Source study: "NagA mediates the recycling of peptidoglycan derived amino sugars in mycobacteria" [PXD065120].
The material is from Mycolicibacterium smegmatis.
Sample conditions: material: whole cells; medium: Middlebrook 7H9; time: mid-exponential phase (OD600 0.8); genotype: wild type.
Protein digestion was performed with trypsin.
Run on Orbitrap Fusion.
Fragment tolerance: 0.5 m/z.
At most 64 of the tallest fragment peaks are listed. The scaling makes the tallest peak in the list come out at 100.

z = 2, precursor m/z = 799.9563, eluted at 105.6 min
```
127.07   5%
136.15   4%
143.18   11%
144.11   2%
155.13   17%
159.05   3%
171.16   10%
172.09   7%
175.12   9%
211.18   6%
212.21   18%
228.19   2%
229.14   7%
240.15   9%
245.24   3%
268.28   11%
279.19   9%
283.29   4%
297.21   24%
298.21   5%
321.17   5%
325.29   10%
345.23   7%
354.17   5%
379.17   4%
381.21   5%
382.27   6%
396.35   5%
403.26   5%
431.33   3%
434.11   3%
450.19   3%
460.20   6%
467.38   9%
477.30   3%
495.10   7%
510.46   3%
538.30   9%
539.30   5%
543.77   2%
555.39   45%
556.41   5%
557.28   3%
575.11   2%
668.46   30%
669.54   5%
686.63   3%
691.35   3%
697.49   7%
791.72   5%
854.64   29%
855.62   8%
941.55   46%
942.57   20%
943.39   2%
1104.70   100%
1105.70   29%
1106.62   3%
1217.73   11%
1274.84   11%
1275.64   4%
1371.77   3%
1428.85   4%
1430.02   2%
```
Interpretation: AVGPGIYSWLPLGLR [secure]
Elemental formula: C77H119N19O18
Intensity explained: 73%
Cleavages seen: 11 of 14
Precursor neutral mass: 1597.898 Da
Annotation:
```
127.07   5% unassigned
136.15   4% imm. Y
143.18   11% a2
144.11   2% unassigned
155.13   17% unassigned
159.05   3% imm. W
171.16   10% b2
172.09   7% unassigned
175.12   9% y1
211.18   6% b3-NH3
212.21   18% unassigned
228.19   2% b3
229.14   7% unassigned
240.15   9% unassigned
245.24   3% unassigned
268.28   11% unassigned
279.19   9% unassigned
283.29   4% unassigned
297.21   24% a4
298.21   5% unassigned
321.17   5% unassigned
325.29   10% b4
345.23   7% y3
354.17   5% a5
379.17   4% unassigned
381.21   5% unassigned
382.27   6% b5
396.35   5% unassigned
403.26   5% unassigned
431.33   3% unassigned
434.11   3% unassigned
450.19   3% unassigned
460.20   6% unassigned
467.38   9% a6
477.30   3% b6-H2O
495.10   7% unassigned
510.46   3% unassigned
538.30   9% y5-NH3
539.30   5% unassigned
543.77   2% unassigned
555.39   45% y5
556.41   5% y5 isotope
557.28   3% unassigned
575.11   2% unassigned
668.46   30% y6
669.54   5% y6 isotope
686.63   3% y12++
691.35   3% unassigned
697.49   7% unassigned
791.72   5% unassigned
854.64   29% y7
855.62   8% y7 isotope
941.55   46% y8
942.57   20% y8 isotope
943.39   2% unassigned
1104.70   100% y9
1105.70   29% y9 isotope
1106.62   3% unassigned
1217.73   11% y10
1274.84   11% y11
1275.64   4% y11 isotope
1371.77   3% y12
1428.85   4% y13
1430.02   2% y13 isotope
```